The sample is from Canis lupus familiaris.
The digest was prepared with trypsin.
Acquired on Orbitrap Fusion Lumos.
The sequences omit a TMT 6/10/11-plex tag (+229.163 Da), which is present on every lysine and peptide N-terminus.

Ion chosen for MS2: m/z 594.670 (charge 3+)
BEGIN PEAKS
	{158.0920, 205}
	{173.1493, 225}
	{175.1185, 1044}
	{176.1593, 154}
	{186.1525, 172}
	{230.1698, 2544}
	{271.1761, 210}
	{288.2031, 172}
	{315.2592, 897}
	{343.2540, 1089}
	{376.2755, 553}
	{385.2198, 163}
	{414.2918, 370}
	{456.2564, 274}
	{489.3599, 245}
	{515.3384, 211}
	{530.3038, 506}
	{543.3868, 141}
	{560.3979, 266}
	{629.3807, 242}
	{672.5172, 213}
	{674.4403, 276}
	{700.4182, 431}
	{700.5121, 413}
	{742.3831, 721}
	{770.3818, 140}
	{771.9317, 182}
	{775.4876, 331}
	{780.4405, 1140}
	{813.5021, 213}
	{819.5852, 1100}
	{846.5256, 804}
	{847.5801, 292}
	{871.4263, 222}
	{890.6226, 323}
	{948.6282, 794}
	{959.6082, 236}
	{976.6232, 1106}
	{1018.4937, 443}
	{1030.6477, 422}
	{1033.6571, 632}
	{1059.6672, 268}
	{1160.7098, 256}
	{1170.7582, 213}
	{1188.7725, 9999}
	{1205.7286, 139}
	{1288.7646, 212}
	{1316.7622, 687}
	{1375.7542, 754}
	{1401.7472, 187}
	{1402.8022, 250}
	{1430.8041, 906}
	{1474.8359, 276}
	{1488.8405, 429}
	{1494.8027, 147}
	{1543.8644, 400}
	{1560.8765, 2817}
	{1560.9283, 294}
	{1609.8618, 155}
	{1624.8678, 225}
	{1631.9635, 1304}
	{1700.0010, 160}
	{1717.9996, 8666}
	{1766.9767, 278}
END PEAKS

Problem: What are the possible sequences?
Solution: {"IKFEM[Oxidation]EQNLR": 0.99}

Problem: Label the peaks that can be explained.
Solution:
mz,ion
175.1185,y1
288.2031,y2
530.3038,y4
343.2540,b1
700.5121,b2
847.5801,b3
976.6232,b4
1494.8027,b8
158.0920,y1-NH3
271.1761,y2-NH3
385.2198,y3-NH3
742.3831,y6-CH4SO
871.4263,y7-CH4SO
1018.4937,y8-CH4SO
1375.7542,y9-CH4SO
1059.6672,b5-CH4SO
1316.7622,b7-CH4SO
1430.8041,b8-CH4SO
315.2592,a1
672.5172,a2
819.5852,a3
948.6282,a4
230.1698,tag ion

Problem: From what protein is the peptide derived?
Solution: Keratin, type I cytoskeletal 9 (KRT9, P35527, Homo sapiens), residues 241 to 250.

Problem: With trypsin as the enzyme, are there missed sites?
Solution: No cut occurred after K2, so the count is 1.

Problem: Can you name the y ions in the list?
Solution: y1, y2 and y4.

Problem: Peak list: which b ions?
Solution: b1, b2, b3, b4 and b8.